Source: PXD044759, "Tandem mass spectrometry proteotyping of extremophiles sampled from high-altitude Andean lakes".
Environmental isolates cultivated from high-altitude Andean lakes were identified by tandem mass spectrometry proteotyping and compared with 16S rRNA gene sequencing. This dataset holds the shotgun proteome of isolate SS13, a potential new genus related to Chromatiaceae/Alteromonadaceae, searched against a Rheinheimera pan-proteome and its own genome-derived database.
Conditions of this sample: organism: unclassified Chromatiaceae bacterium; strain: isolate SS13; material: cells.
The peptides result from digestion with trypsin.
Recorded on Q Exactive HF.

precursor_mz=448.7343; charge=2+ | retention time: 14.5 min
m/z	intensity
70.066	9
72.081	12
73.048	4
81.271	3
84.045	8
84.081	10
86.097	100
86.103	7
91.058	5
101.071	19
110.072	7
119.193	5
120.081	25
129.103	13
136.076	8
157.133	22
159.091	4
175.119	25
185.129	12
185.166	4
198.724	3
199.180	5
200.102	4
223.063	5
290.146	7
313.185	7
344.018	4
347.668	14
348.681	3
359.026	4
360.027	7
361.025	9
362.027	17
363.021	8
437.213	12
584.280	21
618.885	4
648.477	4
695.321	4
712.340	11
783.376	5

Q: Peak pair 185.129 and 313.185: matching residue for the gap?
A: The gap is 128.056, which matches glutamine (Q), residue mass 128.059.

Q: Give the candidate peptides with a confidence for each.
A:
1) LAQFFDR (firm)

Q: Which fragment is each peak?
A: 86.10 -> Imm-L/I | 175.12 -> y1 | 120.08 -> Imm-F | 157.13 -> a2 | 584.28 -> y4 | 101.07 -> Imm-Q | 347.67 -> y5-H2O++ | 437.21 -> y3 | 185.13 -> b2 | 712.34 -> y5 | 84.05 -> Imm-Q-NH3 | 313.19 -> b3 | 290.15 -> y2 | 783.38 -> y6 | 695.32 -> y5-NH3 | 200.10 -> AQ internal